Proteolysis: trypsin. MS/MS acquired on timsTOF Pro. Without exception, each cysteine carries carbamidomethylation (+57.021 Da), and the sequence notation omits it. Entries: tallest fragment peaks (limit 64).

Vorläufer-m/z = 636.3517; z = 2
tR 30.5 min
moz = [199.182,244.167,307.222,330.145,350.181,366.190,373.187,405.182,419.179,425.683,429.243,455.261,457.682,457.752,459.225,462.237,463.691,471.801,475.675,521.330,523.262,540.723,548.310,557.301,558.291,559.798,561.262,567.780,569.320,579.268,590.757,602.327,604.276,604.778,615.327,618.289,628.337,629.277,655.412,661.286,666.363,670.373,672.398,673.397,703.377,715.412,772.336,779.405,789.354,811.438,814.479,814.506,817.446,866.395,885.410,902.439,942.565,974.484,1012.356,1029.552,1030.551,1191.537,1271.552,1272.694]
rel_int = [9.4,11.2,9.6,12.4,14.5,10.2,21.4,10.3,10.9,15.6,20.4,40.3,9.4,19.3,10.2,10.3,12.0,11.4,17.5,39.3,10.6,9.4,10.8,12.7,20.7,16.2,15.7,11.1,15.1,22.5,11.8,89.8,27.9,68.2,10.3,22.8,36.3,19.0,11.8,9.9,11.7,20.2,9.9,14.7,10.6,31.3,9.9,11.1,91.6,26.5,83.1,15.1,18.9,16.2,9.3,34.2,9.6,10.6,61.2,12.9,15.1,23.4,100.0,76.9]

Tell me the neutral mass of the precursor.
Multiplying (m/z − 1.00728) by 2 gives a neutral mass of 1270.689 Da.

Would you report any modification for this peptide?
No, there is none to report.

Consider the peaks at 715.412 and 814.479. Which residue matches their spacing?
The spacing comes out at 99.067. That corresponds to valine (V), residue mass 99.068.

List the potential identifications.
DDVKVIFPNPK
P(correct): 99%
Other possibilities: none

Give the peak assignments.
- 602.33: y5+
- 814.48: y7+
- 455.26: y4+
- 521.33: y9++
- 715.41: y6+
- 670.37: b6+
- 457.75: b8++
- 817.45: b7+
- 557.30: b5+
- 471.80: y8++
- 244.17: y2+
- 942.57: y8+

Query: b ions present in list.
b5, b6, b7 and b8.

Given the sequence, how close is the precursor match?
Theoretical m/z 636.3533; mass error -2.6 ppm.